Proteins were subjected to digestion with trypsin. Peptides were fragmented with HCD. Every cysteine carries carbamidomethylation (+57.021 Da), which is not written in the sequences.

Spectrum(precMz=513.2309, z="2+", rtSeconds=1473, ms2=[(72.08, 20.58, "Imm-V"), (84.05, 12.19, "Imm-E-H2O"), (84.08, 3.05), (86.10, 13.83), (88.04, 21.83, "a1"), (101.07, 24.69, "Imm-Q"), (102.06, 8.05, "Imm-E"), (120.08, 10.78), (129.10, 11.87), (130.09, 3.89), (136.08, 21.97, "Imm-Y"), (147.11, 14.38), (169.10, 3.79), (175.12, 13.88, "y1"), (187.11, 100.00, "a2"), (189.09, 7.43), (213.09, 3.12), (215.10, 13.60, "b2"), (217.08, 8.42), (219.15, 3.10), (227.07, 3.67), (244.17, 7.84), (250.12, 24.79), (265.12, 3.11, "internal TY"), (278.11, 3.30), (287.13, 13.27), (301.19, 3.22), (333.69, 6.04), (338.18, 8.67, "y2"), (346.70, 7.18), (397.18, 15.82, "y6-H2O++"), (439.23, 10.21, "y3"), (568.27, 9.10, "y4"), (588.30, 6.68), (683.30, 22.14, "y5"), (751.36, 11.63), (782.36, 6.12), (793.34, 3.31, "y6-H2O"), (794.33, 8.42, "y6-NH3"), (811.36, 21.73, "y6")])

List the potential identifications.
{"DVQDETYR": "99%"}

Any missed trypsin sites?
Missed cleavages: none.

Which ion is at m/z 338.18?
The peak at m/z 338.18 comes from y2, that is, the last 2 residues (YR), charge 1+.

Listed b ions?
b2.